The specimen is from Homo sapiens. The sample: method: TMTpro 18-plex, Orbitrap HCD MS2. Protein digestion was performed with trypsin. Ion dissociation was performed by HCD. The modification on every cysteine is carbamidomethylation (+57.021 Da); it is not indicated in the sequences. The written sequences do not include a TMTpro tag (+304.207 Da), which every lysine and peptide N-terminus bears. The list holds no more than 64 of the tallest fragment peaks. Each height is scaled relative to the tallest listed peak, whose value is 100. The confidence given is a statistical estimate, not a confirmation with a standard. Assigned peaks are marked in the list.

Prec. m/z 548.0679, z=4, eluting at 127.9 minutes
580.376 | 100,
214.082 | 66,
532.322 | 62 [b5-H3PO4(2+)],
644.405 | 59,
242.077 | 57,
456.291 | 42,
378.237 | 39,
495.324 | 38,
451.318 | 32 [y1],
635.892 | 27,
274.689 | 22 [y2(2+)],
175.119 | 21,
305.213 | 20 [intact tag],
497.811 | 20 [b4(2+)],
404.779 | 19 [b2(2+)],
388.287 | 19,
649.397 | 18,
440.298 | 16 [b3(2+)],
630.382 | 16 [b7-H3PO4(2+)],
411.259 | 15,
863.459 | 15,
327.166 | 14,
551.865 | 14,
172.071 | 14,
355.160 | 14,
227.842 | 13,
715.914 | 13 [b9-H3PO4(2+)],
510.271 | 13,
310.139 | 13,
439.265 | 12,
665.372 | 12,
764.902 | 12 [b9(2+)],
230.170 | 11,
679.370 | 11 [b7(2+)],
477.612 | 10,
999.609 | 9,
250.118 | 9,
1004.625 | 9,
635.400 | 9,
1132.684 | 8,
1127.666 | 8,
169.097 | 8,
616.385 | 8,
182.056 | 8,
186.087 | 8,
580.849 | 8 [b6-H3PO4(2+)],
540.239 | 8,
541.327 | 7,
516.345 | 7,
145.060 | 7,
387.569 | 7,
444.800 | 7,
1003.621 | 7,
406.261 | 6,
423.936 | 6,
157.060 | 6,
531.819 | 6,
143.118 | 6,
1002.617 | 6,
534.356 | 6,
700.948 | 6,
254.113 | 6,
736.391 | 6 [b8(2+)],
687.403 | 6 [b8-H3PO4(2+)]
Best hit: AKADS[+79.9663]PVNGLPK 0.99
Calculated monoisotopic mass: 2188.2439 Da; Precursor mass error: -0.6 ppm; Cleavages seen: 8 of 11; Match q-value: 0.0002; Source protein: Cyclin-L2 (CCNL2, Q96S94); Protein positions: 365-376; Organism: Homo sapiens; Neutral mass: 2188.242 Da